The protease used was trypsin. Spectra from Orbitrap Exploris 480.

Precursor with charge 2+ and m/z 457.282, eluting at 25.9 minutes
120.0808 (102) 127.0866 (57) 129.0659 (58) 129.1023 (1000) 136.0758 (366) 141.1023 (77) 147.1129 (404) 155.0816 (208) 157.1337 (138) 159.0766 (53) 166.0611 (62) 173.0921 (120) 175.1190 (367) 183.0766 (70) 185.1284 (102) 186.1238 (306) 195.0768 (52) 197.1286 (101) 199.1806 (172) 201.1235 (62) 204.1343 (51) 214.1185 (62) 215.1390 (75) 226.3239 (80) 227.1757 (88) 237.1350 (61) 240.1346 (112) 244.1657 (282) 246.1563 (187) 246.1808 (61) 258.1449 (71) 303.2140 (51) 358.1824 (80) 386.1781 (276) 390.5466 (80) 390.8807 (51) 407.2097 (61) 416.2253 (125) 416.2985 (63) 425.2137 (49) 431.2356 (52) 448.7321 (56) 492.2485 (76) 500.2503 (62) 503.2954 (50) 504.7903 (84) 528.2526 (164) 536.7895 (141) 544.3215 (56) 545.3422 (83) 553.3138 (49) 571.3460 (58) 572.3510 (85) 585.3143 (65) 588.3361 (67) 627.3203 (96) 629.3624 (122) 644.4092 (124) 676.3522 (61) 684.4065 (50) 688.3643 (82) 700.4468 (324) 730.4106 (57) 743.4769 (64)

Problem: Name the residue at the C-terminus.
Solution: Lysine [K].

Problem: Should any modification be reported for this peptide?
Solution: No modification to report.

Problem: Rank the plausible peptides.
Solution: NVGLNLRK
Confidence: high

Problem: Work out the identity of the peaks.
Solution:
* 147.1129 = y1 +K
* 303.2140 = y2 +R
* 416.2985 = y3 +L
* 700.4468 = y6 +GLN
* 214.1185 = b2 +NV
* 129.1023 = y1-18
* 186.1238 = a2

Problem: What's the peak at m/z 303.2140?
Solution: Assignment for m/z 303.2140: y2, i.e. the last 2 residues (RK), charge 1+.

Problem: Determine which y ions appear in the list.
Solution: y1, y2, y3 and y6.

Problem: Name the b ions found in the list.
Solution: b2.